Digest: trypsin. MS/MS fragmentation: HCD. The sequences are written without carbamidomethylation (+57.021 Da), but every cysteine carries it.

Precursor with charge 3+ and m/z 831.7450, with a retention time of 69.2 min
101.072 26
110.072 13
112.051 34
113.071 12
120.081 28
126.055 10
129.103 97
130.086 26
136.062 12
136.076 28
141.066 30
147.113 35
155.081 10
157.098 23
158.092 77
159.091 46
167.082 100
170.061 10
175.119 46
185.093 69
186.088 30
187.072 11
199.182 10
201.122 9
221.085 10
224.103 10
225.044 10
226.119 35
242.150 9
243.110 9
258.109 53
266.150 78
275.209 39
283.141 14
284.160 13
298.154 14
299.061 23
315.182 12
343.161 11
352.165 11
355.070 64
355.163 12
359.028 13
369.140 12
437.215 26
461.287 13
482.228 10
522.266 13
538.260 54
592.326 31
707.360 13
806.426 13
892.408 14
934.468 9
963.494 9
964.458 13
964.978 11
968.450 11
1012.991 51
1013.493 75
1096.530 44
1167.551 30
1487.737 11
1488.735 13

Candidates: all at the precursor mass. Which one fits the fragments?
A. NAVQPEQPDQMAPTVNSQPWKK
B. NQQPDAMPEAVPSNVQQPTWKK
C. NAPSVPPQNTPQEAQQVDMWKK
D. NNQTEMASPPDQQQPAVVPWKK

Option: C; peptide: NAPSVPPQNTPQEAQQVDMWKK. Matching the b and y ions to the spectrum gives 4 for A, 6 for B, 11 for C and 3 for D.

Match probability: 0.99
Assignments: 129.103 [y1-H2O]; 266.150 [internal-PSV-H2O]; 158.092 [a2]; 1013.493 [y17^2 13C]; 538.260 [internal-PPQNT]; 1012.991 [y17^2]; 159.091 [imm W]; 275.209 [y2]; 147.113 [y1]; 592.326 [y4]; 186.088 [b2]; 437.215 [internal-PPQN]; 130.086 [y1-NH3]; 101.072 [imm Q]; 283.141 [b3]; 1488.735 [y12 13C]; 964.458 [y16^2]; 707.360 [y5]; 284.160 [internal-PSV]; 461.287 [y3]; 806.426 [y6]; 355.163 [internal-PQE]; 352.165 [b4-H2O]; 1487.737 [y12]; 343.161 [internal-QVD]